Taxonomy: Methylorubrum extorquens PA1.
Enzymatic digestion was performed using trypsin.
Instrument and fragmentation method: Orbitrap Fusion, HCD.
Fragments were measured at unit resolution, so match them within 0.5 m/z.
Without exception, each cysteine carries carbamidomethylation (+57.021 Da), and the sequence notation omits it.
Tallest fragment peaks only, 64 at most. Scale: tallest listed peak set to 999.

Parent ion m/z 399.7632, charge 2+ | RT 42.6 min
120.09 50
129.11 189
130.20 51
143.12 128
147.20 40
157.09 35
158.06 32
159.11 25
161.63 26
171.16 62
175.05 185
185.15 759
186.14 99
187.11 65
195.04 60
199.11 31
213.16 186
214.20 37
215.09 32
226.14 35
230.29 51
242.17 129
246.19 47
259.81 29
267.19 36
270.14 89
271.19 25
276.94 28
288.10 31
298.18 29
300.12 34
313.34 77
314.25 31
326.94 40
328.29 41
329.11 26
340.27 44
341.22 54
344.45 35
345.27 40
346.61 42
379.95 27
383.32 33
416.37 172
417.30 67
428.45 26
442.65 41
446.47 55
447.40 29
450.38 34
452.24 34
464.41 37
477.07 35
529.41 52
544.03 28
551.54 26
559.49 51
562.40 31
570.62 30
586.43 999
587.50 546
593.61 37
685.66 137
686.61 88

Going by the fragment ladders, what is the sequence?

From precursor m/z 399.7632 and charge 2+, the neutral mass comes to 797.512 Da.

y fragments, read from the C-terminus, starting with one water and one proton (19.018):
y1 175.05: +156.03 = R
y2 246.19: +71.14 = A
y3 345.27: +99.08 = V
y4 416.37: +71.10 = A
y5 529.41: +113.04 = L/I
y6 586.43: +57.02 = G
y7 685.66: +99.23 = V
The whole peptide (MH+) lies 112.86 above the last y ion, matching L/I

b-ion ladder, read starting at the N-terminus, from a single proton (1.007):
b2 213.16: +212.15 = possibly D + P, or L/I + V (order not shown)
b3 270.14: +56.98 = G
b4 383.32: +113.18 = L/I

The matched sequence, IVGLAVAR, has a theoretical mass of 797.512 Da. The masses do not tell L from I, so that choice is not read from the ladders.

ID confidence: confident, 99%
Peak labels: [(175.05, "y1"), (246.19, "y2"), (345.27, "y3"), (416.37, "y4"), (529.41, "y5"), (586.43, "y6"), (685.66, "y7"), (213.16, "b2"), (270.14, "b3"), (383.32, "b4"), (328.29, "y3-NH3"), (185.15, "a2"), (242.17, "a3"), (417.30, "y4 iso1")]